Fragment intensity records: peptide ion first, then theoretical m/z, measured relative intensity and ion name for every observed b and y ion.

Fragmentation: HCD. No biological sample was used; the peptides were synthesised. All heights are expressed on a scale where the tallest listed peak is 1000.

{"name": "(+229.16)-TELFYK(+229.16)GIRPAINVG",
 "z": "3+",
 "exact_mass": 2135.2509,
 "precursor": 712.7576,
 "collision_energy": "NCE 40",
 "mz": [175.108, 289.151, 331.218, 460.260, 570.325, 573.345, 620.871, 627.398, 649.381, 705.924, 708.930, 720.413, 726.426, 782.464, 783.974, 832.500, 839.006, 839.510, 868.019, 883.476, 896.531, 903.527, 924.561, 981.582, 1253.789, 1410.840, 1416.852, 1563.921],
 "abundance": [240, 60, 470, 1000, 210, 870, 590, 80, 770, 550, 160, 590, 170, 150, 140, 160, 280, 240, 180, 220, 480, 450, 130, 400, 130, 90, 100, 90],
 "ion": ["y2", "y3", "b1", "b2", "y6", "b3", "b6^2+", "y10^2+", "b7^2+", "b8^2+", "y11^2+", "b4", "y7", "y12^2+", "b9^2+", "b10^2+", "y13^2+", "y8", "b11^2+", "b5", "y9", "y14^2+", "b12^2+", "b13^2+", "y10", "b8", "y11", "y12"]}

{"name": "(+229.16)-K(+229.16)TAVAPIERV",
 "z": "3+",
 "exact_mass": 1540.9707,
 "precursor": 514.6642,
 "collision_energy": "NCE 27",
 "mz": [274.187, 294.218, 307.187, 344.742, 380.260, 429.794, 465.313, 570.381, 613.367, 634.903, 684.404, 783.472, 854.509, 955.557],
 "abundance": [433, 309, 93, 186, 722, 804, 1000, 525, 381, 804, 278, 196, 72, 103],
 "ion": ["y2", "b1^2+", "y5^2+", "b2^2+", "b3^2+", "b4^2+", "b5^2+", "b7^2+", "y5", "b8^2+", "y6", "y7", "y8", "y9"]}

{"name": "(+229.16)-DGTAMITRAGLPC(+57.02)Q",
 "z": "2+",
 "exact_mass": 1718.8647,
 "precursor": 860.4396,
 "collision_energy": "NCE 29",
 "mz": [147.076, 307.107, 345.197, 402.219, 404.160, 503.266, 517.244, 538.292, 573.811, 574.303, 602.321, 658.863, 705.344, 707.390, 801.404, 818.428, 902.451, 919.476, 1015.535, 1146.576, 1217.613, 1316.719, 1318.661, 1375.682],
 "abundance": [200, 180, 1000, 110, 1000, 180, 60, 120, 60, 190, 110, 300, 250, 170, 50, 200, 150, 50, 90, 80, 130, 250, 50, 320],
 "ion": ["y1", "y2", "b1", "b2", "y3", "b3", "y4", "b8^2+", "b9^2+", "b4", "b10^2+", "b11^2+", "b5", "b12^2+", "y7", "b6", "y8", "b7", "y9", "y10", "y11", "b11", "y12", "y13"]}

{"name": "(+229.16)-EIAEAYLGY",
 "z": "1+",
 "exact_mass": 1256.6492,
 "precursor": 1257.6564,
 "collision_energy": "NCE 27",
 "mz": [359.213, 472.297, 543.334, 672.377, 743.414, 906.477, 1019.561, 1076.583],
 "abundance": [100, 160, 170, 430, 670, 1000, 900, 320],
 "ion": ["b1", "b2", "b3", "b4", "b5", "b6", "b7", "b8"]}

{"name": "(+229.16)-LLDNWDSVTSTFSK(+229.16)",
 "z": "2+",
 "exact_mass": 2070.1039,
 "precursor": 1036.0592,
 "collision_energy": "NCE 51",
 "mz": [343.254, 376.276, 456.338, 463.308, 571.365, 610.376, 685.408, 711.424, 798.456, 871.488, 986.514, 1073.547],
 "abundance": [1000, 190, 240, 150, 620, 50, 160, 20, 10, 20, 70, 20],
 "ion": ["b1", "y1", "b2", "y2", "b3", "y3", "b4", "y4", "y5", "b5", "b6", "b7"]}

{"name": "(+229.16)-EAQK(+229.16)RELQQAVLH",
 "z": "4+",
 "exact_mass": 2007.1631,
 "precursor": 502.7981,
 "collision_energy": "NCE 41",
 "mz": [156.077, 269.161, 357.894, 359.213, 400.908, 430.250, 438.603, 439.266, 458.287, 481.289, 523.975, 547.654, 580.677, 600.859, 618.372, 657.401, 721.430, 785.459, 820.978, 870.512],
 "abundance": [1000, 100, 10, 30, 30, 20, 30, 10, 40, 150, 550, 440, 130, 10, 20, 20, 80, 200, 150, 30],
 "ion": ["y1", "y2", "b5^3+", "b1", "b6^3+", "b2", "b7^3+", "y4", "b4^2+", "b8^3+", "b9^3+", "b10^3+", "b11^3+", "b6^2+", "b12^3+", "b7^2+", "b8^2+", "b9^2+", "b10^2+", "b11^2+"]}

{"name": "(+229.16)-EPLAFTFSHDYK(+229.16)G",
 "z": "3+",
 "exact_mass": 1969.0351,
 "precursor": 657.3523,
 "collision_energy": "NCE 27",
 "mz": [359.213, 424.727, 433.297, 456.266, 468.243, 541.777, 569.350, 592.301, 596.361, 630.335, 640.387, 665.835, 687.848, 701.354, 711.387, 769.380, 787.455, 806.422, 848.446, 888.503, 935.478, 1035.571, 1082.547, 1122.603, 1183.594],
 "abundance": [400, 990, 320, 20, 560, 250, 140, 170, 790, 240, 520, 100, 780, 40, 1000, 110, 300, 240, 310, 290, 260, 170, 100, 260, 40],
 "ion": ["b1", "y5^2+", "y2", "b2", "y6^2+", "y7^2+", "b3", "y8^2+", "y3", "b9^2+", "b4", "y9^2+", "b10^2+", "y10^2+", "y4", "b11^2+", "b5", "y12^2+", "y5", "b6", "y6", "b7", "y7", "b8", "y8"]}

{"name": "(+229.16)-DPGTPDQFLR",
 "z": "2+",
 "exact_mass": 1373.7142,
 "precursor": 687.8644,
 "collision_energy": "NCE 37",
 "mz": [175.119, 288.203, 345.197, 435.271, 442.250, 499.271, 563.330, 600.319, 678.357, 775.410, 812.399, 876.457, 933.479, 940.457, 1030.532, 1087.526, 1200.610],
 "abundance": [300, 40, 750, 30, 10, 50, 450, 240, 20, 110, 220, 20, 40, 120, 1000, 50, 30],
 "ion": ["y1", "y2", "b1", "y3", "b2", "b3", "y4", "b4", "y5", "y6", "b6", "y7", "y8", "b7", "y9", "b8", "b9"]}

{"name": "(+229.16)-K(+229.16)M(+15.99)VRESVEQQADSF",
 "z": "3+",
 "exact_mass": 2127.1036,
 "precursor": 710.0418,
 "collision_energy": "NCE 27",
 "mz": [166.086, 253.118, 368.145, 439.182, 559.841, 567.241, 652.892, 717.413, 781.442, 845.472, 880.990, 938.504, 982.020],
 "abundance": [542, 1000, 167, 83, 42, 83, 208, 458, 500, 709, 625, 833, 292],
 "ion": ["y1", "y2", "y3", "y4", "b5^2+", "y5", "b7^2+", "b8^2+", "b9^2+", "b10^2+", "b11^2+", "b12^2+", "b13^2+"]}

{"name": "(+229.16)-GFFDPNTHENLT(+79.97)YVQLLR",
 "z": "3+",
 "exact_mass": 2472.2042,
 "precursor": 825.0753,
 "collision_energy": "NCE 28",
 "mz": [175.119, 288.203, 401.287, 434.260, 529.346, 573.282, 628.414, 637.804, 694.825, 696.355, 733.364, 751.367, 783.887, 791.477, 889.435, 907.451, 972.491, 1008.499, 1036.969, 1199.618, 1328.661],
 "abundance": [70, 40, 40, 20, 80, 120, 60, 270, 180, 1000, 60, 130, 60, 150, 400, 70, 30, 100, 20, 60, 30],
 "ion": ["y1", "y2", "y3", "b2", "y4", "b8^2+", "y5", "b9^2+", "b10^2+", "b4", "y11^2+", "b11^2+", "y12^2+", "y6", "y14^2+", "b6", "y7", "b7", "b15^2+", "y9", "y10"]}

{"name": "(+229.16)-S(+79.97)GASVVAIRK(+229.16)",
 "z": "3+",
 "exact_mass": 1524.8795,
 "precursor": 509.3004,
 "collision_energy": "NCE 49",
 "mz": [266.692, 323.234, 358.753, 376.276, 397.169, 408.287, 454.190, 457.821, 501.337, 525.227, 532.377, 536.856, 565.366, 612.259, 716.498, 815.566, 1001.667],
 "abundance": [30, 40, 40, 1000, 80, 40, 40, 30, 60, 90, 20, 40, 70, 50, 70, 50, 30],
 "ion": ["y2^2+", "y3^2+", "y4^2+", "y1", "b1", "y5^2+", "b2", "y6^2+", "y7^2+", "b3", "y2", "y8^2+", "y9^2+", "b4", "y4", "y5", "y7"]}

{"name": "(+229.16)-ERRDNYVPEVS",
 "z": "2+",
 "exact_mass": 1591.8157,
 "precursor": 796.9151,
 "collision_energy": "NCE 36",
 "mz": [106.050, 205.118, 334.161, 359.213, 431.214, 450.746, 515.314, 530.282, 532.278, 581.812, 617.812, 630.338, 671.415, 694.860, 744.394, 786.442, 900.485, 1063.548, 1078.516, 1162.617, 1234.617, 1388.712],
 "abundance": [10, 50, 20, 130, 390, 180, 60, 30, 340, 460, 190, 80, 50, 1000, 250, 80, 10, 10, 30, 40, 30, 10],
 "ion": ["y1", "y2", "y3", "b1", "y4", "b5^2+", "b2", "y5", "b6^2+", "b7^2+", "y10^2+", "b8^2+", "b3", "b9^2+", "b10^2+", "b4", "b5", "b6", "y9", "b7", "y10", "b9"]}

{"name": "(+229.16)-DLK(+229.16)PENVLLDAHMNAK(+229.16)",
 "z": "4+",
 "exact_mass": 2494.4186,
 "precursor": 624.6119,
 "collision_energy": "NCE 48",
 "mz": [345.197, 376.276, 408.273, 415.231, 447.313, 456.800, 458.281, 521.321, 561.356, 578.342, 627.877, 684.419, 692.396, 740.961, 798.474, 815.539, 829.455, 1155.677],
 "abundance": [340, 350, 430, 40, 270, 30, 120, 300, 380, 1000, 400, 160, 260, 20, 140, 60, 20, 30],
 "ion": ["b1", "y1", "b3^2+", "y5^2+", "y2", "b4^2+", "b2", "b5^2+", "y3", "b6^2+", "b7^2+", "b8^2+", "y4", "b9^2+", "b10^2+", "b3", "y5", "b6"]}